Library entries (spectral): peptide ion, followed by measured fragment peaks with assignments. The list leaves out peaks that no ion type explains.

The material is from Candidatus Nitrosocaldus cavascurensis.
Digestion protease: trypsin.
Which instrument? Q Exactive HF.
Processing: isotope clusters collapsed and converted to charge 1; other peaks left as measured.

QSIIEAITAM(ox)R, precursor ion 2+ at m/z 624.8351
101.071 [0.23](a1) 175.119 [0.29](y1) 188.103 [0.18](a2) 198.087 [0.51](b2-H2O) 199.071 [0.09](b2-NH3)
216.098 [0.49](b2) 311.171 [0.64](b3-H2O) 312.155 [0.16](b3-NH3) 314.171 [0.12](int(IEA)) 329.181 [0.41](b3)
393.191 [0.12](y3) 424.255 [0.13](b4-H2O) 425.238 [0.26](b4-NH3) 430.240 [0.27](y4-CH4SO) 442.267 [0.04](b4)
494.239 [0.49](y4) 543.324 [0.23](y5-CH4SO) 553.296 [0.11](b5-H2O) 554.282 [0.10](b5-NH3) 607.323 [0.43](y5)
614.361 [0.58](y6-CH4SO) 678.359 [0.84](y6) 743.403 [1.00](y7-CH4SO) 789.390 [0.12](y7-H2O) 807.410 [0.93](y7)
856.488 [0.86](y8-CH4SO) 920.491 [0.68](y8) 969.568 [0.42](y9-CH4SO) 1033.569 [0.31](y9) 1056.598 [0.09](y10-CH4SO)
1120.601 [0.06](y10)
ID confidence: 0.99

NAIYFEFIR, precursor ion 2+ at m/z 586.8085
86.097 [0.39](imm L/I) 87.056 [0.03](a1) 120.081 [0.03](imm F) 136.075 [0.08](imm Y) 157.133 [0.02](int(AI-CO))
158.092 [0.38](a2) 175.119 [0.10](y1) 185.128 [0.01](int(AI)) 186.087 [0.42](b2) 249.159 [0.05](int(IY-CO))
271.176 [0.05](a3) 277.118 [0.02](int(FE)) 277.154 [0.02](int(IY)) 281.160 [0.04](b3-H2O) 282.143 [0.09](b3-NH3)
288.202 [0.02](y2) 299.171 [0.27](b3) 311.138 [0.02](int(YF)) 418.244 [0.04](y3-NH3) 424.185 [0.02](int(FEF))
435.271 [0.10](y3) 440.181 [0.03](int(YFE)) 462.230 [0.02](b4) 564.313 [0.11](y4) 711.381 [0.40](y5)
857.420 [0.02](y6-NH3) 874.444 [1.00](y6) 987.528 [0.36](y7) 1058.564 [0.02](y8)
ID confidence: 0.99